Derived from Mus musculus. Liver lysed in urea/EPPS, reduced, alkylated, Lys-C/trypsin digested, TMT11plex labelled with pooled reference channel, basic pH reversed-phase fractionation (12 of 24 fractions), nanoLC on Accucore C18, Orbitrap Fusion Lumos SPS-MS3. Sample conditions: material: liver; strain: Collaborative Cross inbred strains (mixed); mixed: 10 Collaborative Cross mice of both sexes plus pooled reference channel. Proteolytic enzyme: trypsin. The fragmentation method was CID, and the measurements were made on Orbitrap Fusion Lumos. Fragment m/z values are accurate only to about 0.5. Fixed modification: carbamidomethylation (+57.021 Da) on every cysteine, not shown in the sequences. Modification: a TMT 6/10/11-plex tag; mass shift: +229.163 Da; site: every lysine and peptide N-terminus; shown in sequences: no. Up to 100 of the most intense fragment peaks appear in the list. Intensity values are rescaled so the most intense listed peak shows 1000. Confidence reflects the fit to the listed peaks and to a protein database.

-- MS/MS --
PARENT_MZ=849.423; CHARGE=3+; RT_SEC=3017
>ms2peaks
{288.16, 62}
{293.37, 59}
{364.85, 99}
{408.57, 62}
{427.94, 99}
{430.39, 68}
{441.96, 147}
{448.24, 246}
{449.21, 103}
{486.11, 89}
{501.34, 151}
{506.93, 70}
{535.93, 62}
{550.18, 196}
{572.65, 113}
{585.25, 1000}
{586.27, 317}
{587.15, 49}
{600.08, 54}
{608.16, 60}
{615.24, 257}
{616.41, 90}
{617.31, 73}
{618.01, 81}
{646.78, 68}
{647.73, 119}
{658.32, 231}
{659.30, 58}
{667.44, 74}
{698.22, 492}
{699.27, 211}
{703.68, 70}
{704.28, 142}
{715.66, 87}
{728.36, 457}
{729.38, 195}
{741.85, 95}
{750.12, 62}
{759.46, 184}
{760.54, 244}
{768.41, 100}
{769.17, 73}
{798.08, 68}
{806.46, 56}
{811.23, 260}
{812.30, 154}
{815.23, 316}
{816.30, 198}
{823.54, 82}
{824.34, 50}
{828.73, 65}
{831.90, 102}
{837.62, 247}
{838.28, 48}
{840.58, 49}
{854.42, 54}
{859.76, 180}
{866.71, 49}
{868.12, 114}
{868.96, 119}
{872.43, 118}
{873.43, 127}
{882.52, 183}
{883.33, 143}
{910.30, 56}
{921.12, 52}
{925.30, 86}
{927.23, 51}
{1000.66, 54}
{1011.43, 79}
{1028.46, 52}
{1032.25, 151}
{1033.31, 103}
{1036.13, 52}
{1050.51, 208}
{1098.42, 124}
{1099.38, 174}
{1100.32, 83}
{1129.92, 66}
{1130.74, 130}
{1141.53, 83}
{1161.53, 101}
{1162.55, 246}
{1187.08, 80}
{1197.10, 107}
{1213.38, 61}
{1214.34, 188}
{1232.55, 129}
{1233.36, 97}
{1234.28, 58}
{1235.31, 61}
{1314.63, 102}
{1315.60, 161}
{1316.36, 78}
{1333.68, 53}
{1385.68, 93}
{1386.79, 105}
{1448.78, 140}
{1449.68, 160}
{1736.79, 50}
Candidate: TVANLSGCEATDSEALIHCLR
Probability: 0.99
Chemical formula: C102[13C]4H177N30[15N]O37S2
Residues whose order the peaks leave open: T1-A3, L20-R21
Matched peaks: y2 at 288.16, y7^2 at 441.96, y3 at 448.24, y3+i at 449.21, b3 at 501.34, y4 at 585.25, y4+i at 586.27, b4 at 615.24, b4+i at 616.41, b11-H2O^2 or y11^2 at 658.32, b11^2 at 667.44, y5 at 698.22, y5+i at 699.27, b5 at 728.36, b5+i at 729.38, b13-H2O^2 at 759.46, b13^2 at 768.41, y6 at 811.23, y6+i at 812.30, b6 at 815.23, b6+i at 816.30, y14^2 at 837.62, b7-H2O at 854.42, b7 at 872.43, y7 at 882.52, b16^2 at 925.30, y8 at 1011.43, b8 at 1032.25, b8+i at 1033.31, y9 at 1098.42, b19^2 at 1129.92, b9 at 1161.53, y10 at 1213.38, b10 at 1232.55, b10+i at 1233.36, y11 at 1314.63, b11-H2O at 1315.60, b11 at 1333.68, y12 at 1385.68, b12 at 1448.78